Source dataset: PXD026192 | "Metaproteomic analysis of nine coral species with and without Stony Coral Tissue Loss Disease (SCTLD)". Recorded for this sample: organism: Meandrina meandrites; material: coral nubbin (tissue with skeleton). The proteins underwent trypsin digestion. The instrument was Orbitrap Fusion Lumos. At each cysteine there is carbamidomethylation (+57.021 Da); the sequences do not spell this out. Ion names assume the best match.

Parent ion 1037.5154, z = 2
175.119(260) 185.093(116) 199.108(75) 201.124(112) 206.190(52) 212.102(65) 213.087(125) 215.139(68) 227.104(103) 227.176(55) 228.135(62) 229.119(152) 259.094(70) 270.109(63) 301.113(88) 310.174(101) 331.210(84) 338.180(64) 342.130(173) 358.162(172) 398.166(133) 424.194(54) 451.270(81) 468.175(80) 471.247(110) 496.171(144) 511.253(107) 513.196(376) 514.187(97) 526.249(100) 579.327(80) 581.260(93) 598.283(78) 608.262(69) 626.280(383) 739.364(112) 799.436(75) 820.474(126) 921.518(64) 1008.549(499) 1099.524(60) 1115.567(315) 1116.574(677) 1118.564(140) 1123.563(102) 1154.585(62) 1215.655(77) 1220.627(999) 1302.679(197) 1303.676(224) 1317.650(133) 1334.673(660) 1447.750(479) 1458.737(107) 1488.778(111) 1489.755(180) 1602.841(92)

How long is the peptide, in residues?
Its length is 19 residues.

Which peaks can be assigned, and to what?
1220.63 = y11; 1008.55 = y9; 626.28 = b6; 513.20 = b5; 175.12 = y1; 342.13 = b3; 229.12 = ID internal; 496.17 = b5-NH3; 398.17 = PEGN internal; 1317.65 = y12-H2O; 820.47 = y7; 213.09 = b2; 185.09 = a2; 201.12 = ID-CO internal; 739.36 = b7; 511.25 = PEGNI internal; 227.10 = PE internal; 1123.56 = y10; 301.11 = EGN internal; 451.27 = y3; 579.33 = y4; 598.28 = a6; 199.11 = PE-CO internal; 608.26 = b6-H2O; 338.18 = y2; 921.52 = y8; 228.14 = NI internal; 227.18 = II internal

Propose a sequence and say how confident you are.
DPEGNIIDPDSTGAIQLYR (90%)

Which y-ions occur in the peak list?
y1, y2, y3, y4, y7, y8, y9, y10 and y11.

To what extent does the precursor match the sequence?
Computed m/z 1037.5080, giving +7.1 ppm error.

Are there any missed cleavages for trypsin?
The peptide contains none.